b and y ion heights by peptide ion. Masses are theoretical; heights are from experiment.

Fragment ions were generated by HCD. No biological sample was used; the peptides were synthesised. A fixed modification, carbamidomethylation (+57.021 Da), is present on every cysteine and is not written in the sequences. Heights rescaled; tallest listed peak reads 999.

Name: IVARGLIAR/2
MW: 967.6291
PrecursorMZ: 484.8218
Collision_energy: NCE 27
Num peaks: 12
175.119 999 y1
213.160 285 b2
246.156 66 y2
284.197 44 b3
343.227 66 y6++
378.746 132 y7++
428.280 77 y8++
440.298 165 b4
529.346 417 y5
610.404 154 b6
723.488 351 b7
794.525 714 b8

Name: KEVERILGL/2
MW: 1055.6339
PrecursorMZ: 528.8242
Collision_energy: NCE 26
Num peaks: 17
132.102 60 y1
189.123 120 y2
258.145 50 b2
302.207 60 y3
357.213 50 b3
378.224 40 b6++
434.766 450 b7++
463.277 160 b8++
486.256 20 b4
571.393 70 y5
642.357 30 b5
700.435 190 y6
755.441 70 b6
799.504 769 y7
868.525 70 b7
925.547 30 b8
928.546 999 y8

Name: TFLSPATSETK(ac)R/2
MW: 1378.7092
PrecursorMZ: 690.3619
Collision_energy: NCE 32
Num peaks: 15
175.119 70 y1
249.123 659 b2
345.224 10 y2
362.207 140 b3
446.272 60 y3
449.239 60 b4
466.246 220 y8++
509.762 50 y9++
575.315 40 y4
662.347 140 y5
763.394 220 y6
834.432 150 y7
931.484 999 y8
1018.516 450 y9
1131.600 210 y10

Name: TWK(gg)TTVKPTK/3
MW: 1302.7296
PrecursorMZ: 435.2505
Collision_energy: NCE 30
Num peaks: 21
147.113 190 y1
173.110 10 y3++
237.158 10 y4++
248.160 90 y2
286.692 20 y5++
288.134 290 b2
337.216 30 y6++
345.213 679 y3
387.740 130 y7++
473.308 230 y4
508.809 999 y8++
528.795 20 b8++
530.272 70 b3
572.377 150 y5
601.848 350 y9++
631.320 20 b4
673.424 260 y6
732.367 10 b5
774.472 330 y7
1016.610 20 y8
1056.584 10 b8

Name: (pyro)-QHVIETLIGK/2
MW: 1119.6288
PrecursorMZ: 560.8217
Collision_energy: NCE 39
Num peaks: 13
147.113 80 y1
204.134 330 y2
249.098 999 b2
317.218 150 y3
348.167 470 b3
430.302 40 y4
461.251 130 b4
531.350 50 y5
590.293 110 b5
660.393 70 y6
691.341 50 b6
773.477 80 y7
872.545 30 y8